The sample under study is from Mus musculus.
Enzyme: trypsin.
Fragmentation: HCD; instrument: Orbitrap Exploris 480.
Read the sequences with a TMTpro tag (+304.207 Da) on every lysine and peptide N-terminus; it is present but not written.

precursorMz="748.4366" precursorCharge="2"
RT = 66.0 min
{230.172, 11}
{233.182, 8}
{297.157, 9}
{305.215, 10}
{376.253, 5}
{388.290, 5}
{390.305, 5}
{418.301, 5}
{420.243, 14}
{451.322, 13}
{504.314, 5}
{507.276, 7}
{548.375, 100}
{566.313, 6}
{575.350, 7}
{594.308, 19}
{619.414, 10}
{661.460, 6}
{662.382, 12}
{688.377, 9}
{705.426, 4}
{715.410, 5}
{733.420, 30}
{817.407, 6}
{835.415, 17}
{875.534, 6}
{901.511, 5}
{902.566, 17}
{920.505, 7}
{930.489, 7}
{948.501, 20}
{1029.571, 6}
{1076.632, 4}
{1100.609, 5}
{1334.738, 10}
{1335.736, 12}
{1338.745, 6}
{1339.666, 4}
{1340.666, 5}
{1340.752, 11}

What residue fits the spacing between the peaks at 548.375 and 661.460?
The two peaks differ by 113.085; this matches leucine or isoleucine (L/I), residue mass 113.084.

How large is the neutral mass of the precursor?
Evaluating 2 × (m/z − 1.00728) gives 1494.859 Da.

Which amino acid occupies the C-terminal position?
Lysine, i.e. K.

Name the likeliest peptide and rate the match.
DSSPGSLPK (99%)

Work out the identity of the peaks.
305.215 [whole tag]; 420.243 [b1]; 451.322 [y1]; 507.276 [b2]; 548.375 [y2]; 566.313 [a3]; 594.308 [b3]; 661.460 [y3]; 817.407 [b6-H2O]; 835.415 [b6]; 902.566 [y6]; 920.505 [a7]; 930.489 [b7-H2O]; 948.501 [b7]; 1076.632 [y8]